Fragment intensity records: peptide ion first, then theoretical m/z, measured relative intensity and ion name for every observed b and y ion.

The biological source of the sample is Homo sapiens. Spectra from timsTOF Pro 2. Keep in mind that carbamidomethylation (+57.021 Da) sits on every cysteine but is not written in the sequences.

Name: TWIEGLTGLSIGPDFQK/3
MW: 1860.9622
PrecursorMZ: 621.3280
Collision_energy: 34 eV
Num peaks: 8
422.240 17 y3
537.267 35 y4
587.282 44 b5
634.320 57 y5
691.341 100 y6
700.366 26 b6
804.425 14 y7
891.457 14 y8

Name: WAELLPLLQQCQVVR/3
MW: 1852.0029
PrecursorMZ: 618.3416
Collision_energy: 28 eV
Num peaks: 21
258.124 26 b2
274.187 20 y2
373.256 20 y3
387.166 20 b3
395.205 8 y6^2
500.250 36 b4
501.314 18 y4
515.777 16 y8^2
613.334 67 b5
620.845 42 y10^2
661.345 59 y5
677.387 54 y11^2
710.387 28 b6
789.404 100 y6
823.471 21 b7
917.462 71 y7
936.555 19 b8
1030.546 46 y8
1064.614 19 b9
1143.630 22 y9
1240.683 9 y10

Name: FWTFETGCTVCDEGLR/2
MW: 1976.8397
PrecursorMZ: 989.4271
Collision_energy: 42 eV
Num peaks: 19
334.155 61 b2
345.224 51 y3
435.203 74 b3
474.267 29 y4
582.271 56 b4
589.294 38 y5
711.314 47 b5
749.325 39 y6
812.361 56 b6
848.393 16 y7
949.441 65 y8
1029.413 39 b8
1109.471 30 y9
1166.493 86 y10
1267.541 62 y11
1389.560 21 b11
1396.583 49 y12
1543.652 38 y13
1644.699 100 y14

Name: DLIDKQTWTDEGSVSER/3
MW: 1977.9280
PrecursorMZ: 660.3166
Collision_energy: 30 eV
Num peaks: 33
229.118 11 b2
304.162 13 y2
342.202 4 b3
391.194 21 y3
439.696 16 y8^2
457.229 21 b4
490.220 18 y9^2
490.262 65 y4
500.759 23 b8^2
551.282 27 b9^2
577.294 33 y5
583.260 21 y10^2
585.324 9 b5
608.796 21 b10^2
633.784 38 y11^2
634.315 100 y6
701.828 20 b12^2
713.383 13 b6
745.344 13 b13^2
761.860 38 y13^2
763.358 29 y7
814.430 24 b7
819.374 10 y14^2
875.916 13 y15^2
878.385 41 y8
979.433 12 y9
1000.510 4 b8
1101.557 22 b9
1165.512 17 y10
1216.584 31 b10
1266.560 4 y11
1345.627 6 b11
1394.618 18 y12

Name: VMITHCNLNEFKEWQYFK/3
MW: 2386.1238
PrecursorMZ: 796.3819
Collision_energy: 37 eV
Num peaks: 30
231.116 33 b2
294.181 53 y2
344.200 28 b3
445.248 100 b4
450.716 61 y6^2
457.245 11 y3
514.764 44 y7^2
542.257 79 b9^2
582.307 34 b5
585.303 47 y4
588.298 59 y8^2
606.779 32 b10^2
652.819 44 y9^2
766.383 100 y11^2
771.382 25 y5
900.425 30 y6
903.419 29 y13^2
969.464 12 b8
971.949 43 y14^2
1022.473 28 y15^2
1028.520 10 y7
1047.482 52 b16^2
1079.015 45 y16^2
1083.507 57 b9
1144.535 36 y17^2
1175.588 15 y8
1212.550 79 b10
1304.631 36 y9
1359.618 10 b11
1418.674 41 y10

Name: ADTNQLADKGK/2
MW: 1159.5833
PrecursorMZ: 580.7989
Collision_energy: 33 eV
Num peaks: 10
288.119 36 b3
332.229 100 y3
447.256 48 y4
518.293 17 y5
530.221 31 b5
631.377 44 y6
643.305 16 b6
759.436 36 y7
873.479 83 y8
974.527 38 y9

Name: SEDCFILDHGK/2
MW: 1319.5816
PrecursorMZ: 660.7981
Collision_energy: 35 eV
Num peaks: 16
217.082 10 b2
332.109 29 b3
341.193 100 y3
456.220 24 y4
492.139 28 b4
569.304 40 y5
639.208 16 b5
682.388 36 y6
752.292 11 b6
829.457 34 y7
865.376 22 b7
989.487 19 y8
1104.514 21 y9
1117.462 11 b9
1174.483 3 b10
1233.557 10 y10

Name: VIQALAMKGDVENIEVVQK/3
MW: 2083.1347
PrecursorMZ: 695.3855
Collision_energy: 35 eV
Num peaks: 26
213.160 32 b2
275.171 11 y2
341.218 82 b3
374.240 47 y3
412.255 84 b4
473.308 26 y4
525.340 54 b5
563.818 43 b11^2
596.377 100 b6
602.351 92 y5
679.370 52 y12^2
715.435 50 y6
744.890 28 y13^2
780.409 70 y14^2
829.478 42 y7
836.951 34 y15^2
872.469 71 y16^2
936.498 58 y17^2
958.520 40 y8
993.040 31 y18^2
1027.560 37 b10
1057.589 10 y9
1172.616 29 y10
1229.637 25 y11
1357.732 48 y12
1488.773 21 y13

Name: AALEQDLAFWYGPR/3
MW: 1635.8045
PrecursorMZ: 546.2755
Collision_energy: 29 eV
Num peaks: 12
329.193 56 y3
385.208 62 b4
413.206 57 y6^2
492.257 96 y4
513.267 16 b5
628.294 37 b6
678.336 100 y5
741.378 32 b7
812.415 96 b8
825.404 18 y6
896.441 94 y7
1124.552 34 y9

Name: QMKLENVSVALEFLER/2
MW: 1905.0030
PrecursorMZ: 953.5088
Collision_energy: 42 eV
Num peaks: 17
501.285 100 b4
564.314 31 y4
630.328 26 b5
693.357 39 y5
806.441 11 y6
843.439 10 b7
877.478 49 y7
976.546 55 y8
1029.540 21 b9
1063.578 10 y9
1162.647 36 y10
1276.690 35 y11
1342.703 11 b12
1405.732 13 y12
1489.772 10 b13
1518.816 11 y13
1646.911 11 y14

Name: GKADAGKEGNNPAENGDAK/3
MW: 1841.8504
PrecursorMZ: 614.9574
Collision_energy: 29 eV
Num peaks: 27
372.188 12 b4
390.198 28 y4
401.190 49 y8^2
407.706 92 b9^2
443.225 61 b5
464.728 100 b10^2
500.246 52 b6
504.241 50 y5
521.749 32 b11^2
570.276 26 b12^2
605.794 50 b13^2
628.341 25 b7
633.284 62 y6
670.315 97 b14^2
672.313 77 y13^2
700.824 86 y14^2
704.321 38 y7
736.342 60 y15^2
793.856 60 y16^2
801.374 75 y8
813.361 36 b17^2
829.374 15 y17^2
893.422 44 y18^2
915.417 83 y9
928.448 43 b10
1042.491 26 b11
1339.624 26 b14

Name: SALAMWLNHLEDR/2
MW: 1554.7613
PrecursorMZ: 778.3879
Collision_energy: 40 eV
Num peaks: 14
272.160 51 b3
290.146 58 y2
343.198 74 b4
419.188 55 y3
474.238 10 b5
532.273 65 y4
660.317 57 b6
669.331 29 y5
783.374 100 y6
896.458 50 y7
1082.538 49 y8
1137.587 30 b10
1213.578 50 y9
1284.615 35 y10

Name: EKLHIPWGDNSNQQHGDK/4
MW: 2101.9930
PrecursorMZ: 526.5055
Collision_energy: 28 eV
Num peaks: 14
319.161 56 y3
371.229 34 b3
456.220 79 y4
508.288 18 b4
600.255 52 y11^2
621.372 18 b5
693.295 77 y12^2
712.337 21 y6
718.425 35 b6
741.821 21 y13^2
826.380 56 y7
913.412 81 y8
1142.482 34 y10
1199.504 100 y11

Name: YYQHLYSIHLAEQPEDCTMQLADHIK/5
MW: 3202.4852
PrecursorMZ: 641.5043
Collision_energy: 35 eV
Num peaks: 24
292.164 28 y5^2
327.134 52 b2
397.256 61 y3
455.193 86 b3
512.283 54 y4
528.779 88 y9^2
583.320 13 y5
592.251 65 b4
603.291 75 b9^2
608.794 49 y10^2
659.833 24 b10^2
666.308 28 y11^2
695.351 100 b11^2
696.404 44 y6
705.336 66 b5
730.829 53 y12^2
759.872 16 b12^2
823.902 14 b13^2
824.462 26 y7
868.399 12 b6
955.503 13 y8
1056.551 12 y9
1068.515 12 b8
1318.658 14 b10